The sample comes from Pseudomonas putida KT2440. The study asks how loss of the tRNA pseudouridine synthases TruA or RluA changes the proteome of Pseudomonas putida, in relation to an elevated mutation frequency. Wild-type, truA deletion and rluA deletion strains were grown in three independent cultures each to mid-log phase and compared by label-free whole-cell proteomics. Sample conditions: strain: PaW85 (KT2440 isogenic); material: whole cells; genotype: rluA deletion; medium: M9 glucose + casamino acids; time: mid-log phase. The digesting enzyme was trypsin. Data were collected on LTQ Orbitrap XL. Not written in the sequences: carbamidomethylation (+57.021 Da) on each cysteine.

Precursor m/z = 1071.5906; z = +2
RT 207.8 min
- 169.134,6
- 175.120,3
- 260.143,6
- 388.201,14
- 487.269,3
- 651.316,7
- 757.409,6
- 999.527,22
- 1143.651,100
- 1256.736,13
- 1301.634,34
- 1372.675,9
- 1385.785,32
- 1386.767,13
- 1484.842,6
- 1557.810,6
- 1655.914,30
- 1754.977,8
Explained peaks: y1 175.12, y10 1143.65, y11 1256.74, y12 1385.79, y13 1484.84, y15 1655.91, y16 1754.98, b2 260.14, b3 388.20, b4 487.27, b7 757.41, b9 999.53
Candidate peptides:
1) MKQVGNVEIPQEAFLAVLR, 0.90
Precursor error: -0.0 ppm
Share of listed intensity explained: 77%
Bond coverage: 8 of 18
Protein's organism: Pseudomonas putida
Order not shown by the fragments: M1-K2, G5-N6, P10-L18